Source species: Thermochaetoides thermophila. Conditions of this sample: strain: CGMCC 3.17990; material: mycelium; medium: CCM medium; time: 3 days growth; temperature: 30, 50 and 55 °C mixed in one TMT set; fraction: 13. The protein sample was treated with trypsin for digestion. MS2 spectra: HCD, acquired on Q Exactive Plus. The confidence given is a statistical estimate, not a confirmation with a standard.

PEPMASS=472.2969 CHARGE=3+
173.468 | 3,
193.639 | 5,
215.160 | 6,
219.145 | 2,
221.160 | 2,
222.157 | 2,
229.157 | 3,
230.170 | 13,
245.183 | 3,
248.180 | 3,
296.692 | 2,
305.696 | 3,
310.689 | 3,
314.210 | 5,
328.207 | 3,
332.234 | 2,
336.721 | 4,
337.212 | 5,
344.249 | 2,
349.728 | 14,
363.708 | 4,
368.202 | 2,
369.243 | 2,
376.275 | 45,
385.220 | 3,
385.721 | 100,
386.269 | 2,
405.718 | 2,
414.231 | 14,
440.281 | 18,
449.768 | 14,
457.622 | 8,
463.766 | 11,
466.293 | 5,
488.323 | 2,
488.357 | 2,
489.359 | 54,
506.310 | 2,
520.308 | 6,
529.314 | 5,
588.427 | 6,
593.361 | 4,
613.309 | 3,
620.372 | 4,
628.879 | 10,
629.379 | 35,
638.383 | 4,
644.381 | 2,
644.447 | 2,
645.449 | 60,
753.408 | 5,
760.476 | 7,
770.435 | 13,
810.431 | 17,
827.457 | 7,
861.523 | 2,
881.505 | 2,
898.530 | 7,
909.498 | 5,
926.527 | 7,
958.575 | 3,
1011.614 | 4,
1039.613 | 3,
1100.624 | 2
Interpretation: [TMT6plex]-RAPTDGVIK[TMT6plex] 99%
Formula: C57[13C]8H113N15[15N]2O17
Error: -1.5 ppm
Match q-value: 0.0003
Protein: Aminopeptidase-like protein (CTHT_0065300, G0SG74)
Location: 323-331
Order not shown by the fragments: none
Matched peaks: b5++ at 385.721, y4 at 645.449, y2 at 489.359, y1 at 376.275, b2-NH3 at 440.281, b6-NH3 at 810.431, b6++ at 414.231, tag ion at 230.170, b5 at 770.435, b7++ at 463.766, y5 at 760.476, a7 at 898.530, b7 at 926.527, b6 at 827.457, y3 at 588.427, b8++ at 520.308, prec-H2O+++ at 466.293, b7-NH3 at 909.498, b5-NH3 at 753.408, b1++ at 193.639, a8 at 1011.614, b4-NH3 at 638.383, b4++ at 328.207, b2++ at 229.157, y7 at 958.575, y2++ at 245.183, b8 at 1039.613, y8-H2O++ at 506.310, b6-NH3++ at 405.718, b1 at 386.269, y6 at 861.523